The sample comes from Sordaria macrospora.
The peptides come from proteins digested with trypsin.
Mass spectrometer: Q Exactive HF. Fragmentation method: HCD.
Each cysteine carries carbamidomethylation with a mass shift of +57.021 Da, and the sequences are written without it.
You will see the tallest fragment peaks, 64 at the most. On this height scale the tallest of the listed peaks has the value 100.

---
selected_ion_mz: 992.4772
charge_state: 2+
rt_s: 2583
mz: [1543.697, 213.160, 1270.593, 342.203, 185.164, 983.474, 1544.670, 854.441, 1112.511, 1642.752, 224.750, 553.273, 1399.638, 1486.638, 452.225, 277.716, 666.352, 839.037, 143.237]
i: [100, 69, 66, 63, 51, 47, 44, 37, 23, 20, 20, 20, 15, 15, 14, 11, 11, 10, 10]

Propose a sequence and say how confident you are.
VIEVGSEGTEESTITNYR [0.99]

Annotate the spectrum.
ion	m/z
a2	185.164
b2	213.160
b3	342.203
y3	452.225
y4	553.273
y5	666.352
y7	854.441
y8	983.474
y9	1112.511
y11	1270.593
y12	1399.638
y13	1486.638
y14	1543.697
y15	1642.752

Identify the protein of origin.
Mannitol-1-phosphate 5-dehydrogenase (SMACR_03014, A0A8S8ZH38), residues 55 to 72.

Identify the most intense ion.
mz=1543.697; ion=y14; description=the last 14 residues (GSEGTEESTITNYR), charge 1+

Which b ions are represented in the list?
b2 and b3.

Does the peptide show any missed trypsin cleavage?
No site was missed.